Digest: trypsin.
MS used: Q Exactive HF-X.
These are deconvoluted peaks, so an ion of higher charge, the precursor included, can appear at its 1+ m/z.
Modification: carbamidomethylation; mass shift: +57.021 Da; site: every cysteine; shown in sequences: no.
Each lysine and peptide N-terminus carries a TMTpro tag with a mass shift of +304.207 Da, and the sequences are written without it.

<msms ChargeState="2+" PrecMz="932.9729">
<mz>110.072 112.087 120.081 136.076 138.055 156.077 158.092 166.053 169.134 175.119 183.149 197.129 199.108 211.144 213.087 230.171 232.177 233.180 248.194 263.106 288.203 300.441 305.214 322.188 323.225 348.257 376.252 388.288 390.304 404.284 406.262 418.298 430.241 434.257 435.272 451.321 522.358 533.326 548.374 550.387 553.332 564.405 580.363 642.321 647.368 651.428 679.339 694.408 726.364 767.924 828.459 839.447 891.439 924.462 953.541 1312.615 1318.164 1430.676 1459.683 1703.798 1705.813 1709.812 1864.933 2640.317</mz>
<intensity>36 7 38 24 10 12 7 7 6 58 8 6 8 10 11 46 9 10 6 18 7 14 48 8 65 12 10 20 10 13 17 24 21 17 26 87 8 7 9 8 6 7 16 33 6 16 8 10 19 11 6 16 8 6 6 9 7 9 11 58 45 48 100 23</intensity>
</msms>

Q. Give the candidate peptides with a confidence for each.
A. TFFQAASEEDIFR
Probability: 99%

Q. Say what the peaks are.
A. 112.087 [imm(R-NH3)], 120.081 [imm(F)], 158.092 [y_1-NH3], 175.119 [y_1], 305.214 [intact tag], 322.188 [y_2], 406.262 [b_1], 435.272 [y_3], 553.332 [b_2], 679.339 [y_5], 828.459 [b_4], 924.462 [parent-NH3^2+], 1312.615 [y_11], 1430.676 [b_10], 1459.683 [y_12], 1864.933 [parent]

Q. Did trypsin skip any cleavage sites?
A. It has none.